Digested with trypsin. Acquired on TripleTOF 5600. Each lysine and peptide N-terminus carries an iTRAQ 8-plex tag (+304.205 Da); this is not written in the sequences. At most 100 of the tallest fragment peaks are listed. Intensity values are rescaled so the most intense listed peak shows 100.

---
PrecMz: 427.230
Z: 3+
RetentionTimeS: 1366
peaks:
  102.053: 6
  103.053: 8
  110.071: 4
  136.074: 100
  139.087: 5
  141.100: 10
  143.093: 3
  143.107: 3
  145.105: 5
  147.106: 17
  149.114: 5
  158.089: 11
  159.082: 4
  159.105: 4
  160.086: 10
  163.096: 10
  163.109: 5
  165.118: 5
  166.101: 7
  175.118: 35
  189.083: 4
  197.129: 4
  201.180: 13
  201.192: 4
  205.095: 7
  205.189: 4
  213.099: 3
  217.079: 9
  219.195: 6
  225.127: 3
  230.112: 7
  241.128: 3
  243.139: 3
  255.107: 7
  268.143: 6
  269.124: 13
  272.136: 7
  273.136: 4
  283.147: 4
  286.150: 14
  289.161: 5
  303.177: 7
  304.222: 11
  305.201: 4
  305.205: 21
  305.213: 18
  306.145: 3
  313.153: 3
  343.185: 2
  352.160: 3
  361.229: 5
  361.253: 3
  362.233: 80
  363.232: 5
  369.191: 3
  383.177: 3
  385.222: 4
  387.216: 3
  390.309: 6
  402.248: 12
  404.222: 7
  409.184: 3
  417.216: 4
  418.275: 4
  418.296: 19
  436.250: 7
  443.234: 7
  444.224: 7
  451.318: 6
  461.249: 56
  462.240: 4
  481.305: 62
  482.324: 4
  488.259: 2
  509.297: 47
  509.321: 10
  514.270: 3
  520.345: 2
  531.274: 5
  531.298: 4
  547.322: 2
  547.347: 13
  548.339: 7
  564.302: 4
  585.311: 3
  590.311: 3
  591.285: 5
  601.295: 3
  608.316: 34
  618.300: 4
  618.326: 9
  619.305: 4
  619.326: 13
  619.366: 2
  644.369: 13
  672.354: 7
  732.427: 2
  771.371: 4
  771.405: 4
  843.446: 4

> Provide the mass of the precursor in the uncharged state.
With 1.00728 as the proton mass, (m/z − 1.00728) × 3 = 1278.668 Da.

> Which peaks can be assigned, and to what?
136.074 Y immonium
158.089 y1-NH3
175.118 y1
205.095 int(FG)
230.112 int(TQ)
286.150 y2-NH3
303.177 y2
305.213 whole tag
306.145 int(FGT)
362.233 b1
404.222 y3
443.234 y4-H2O
444.224 y4-NH3
461.249 y4
481.305 a2
509.297 b2
590.311 y5-H2O
591.285 y5-NH3
608.316 y5
644.369 a3
672.354 b3
771.371 y6

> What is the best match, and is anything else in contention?
GFYFGTQR (secure)

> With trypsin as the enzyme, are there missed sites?
Zero.

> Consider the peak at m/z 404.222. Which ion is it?
The peak at m/z 404.222 is y3: the last 3 residues (TQR), charge 1+.

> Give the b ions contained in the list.
b1, b2 and b3.